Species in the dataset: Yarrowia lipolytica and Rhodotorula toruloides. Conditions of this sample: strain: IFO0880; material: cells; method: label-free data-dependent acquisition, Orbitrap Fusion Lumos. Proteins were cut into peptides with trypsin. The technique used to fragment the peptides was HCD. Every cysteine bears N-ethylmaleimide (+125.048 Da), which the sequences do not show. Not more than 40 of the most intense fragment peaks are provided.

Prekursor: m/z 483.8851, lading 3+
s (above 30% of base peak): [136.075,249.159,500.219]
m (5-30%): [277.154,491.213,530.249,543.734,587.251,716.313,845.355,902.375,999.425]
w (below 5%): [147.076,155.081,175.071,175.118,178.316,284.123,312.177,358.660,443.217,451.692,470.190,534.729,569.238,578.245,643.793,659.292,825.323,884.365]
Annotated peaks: y9 2+ (500.219); a2 (249.159); imm(Y) (136.075); y8 (902.375); y6 (716.313); y11 2+ (587.251); y9 (999.425); y10 2+ (543.734); y4 (530.249); y9-H2O 2+ (491.213); b2 (277.154); y7 (845.355); internal PGE (284.123); y11-H2O 2+ (578.245); y1 (175.118); y8 2+ (451.692); y2 (312.177); y12 2+ (643.793); internal SS-CO (147.076); internal PG (155.081); internal SS (175.071); y5 (659.292); y10-H2O 2+ (534.729); y3 (443.217); internal PGEGE (470.190); y6 2+ (358.660); y8-H2O (884.365)
Top hit: YISSPGEGESMHR
Match confidence: 99%
Mods: none; Elemental formula: C60H92N18O22S; Mass error: -1.3 ppm; Observed mass: 1448.633 Da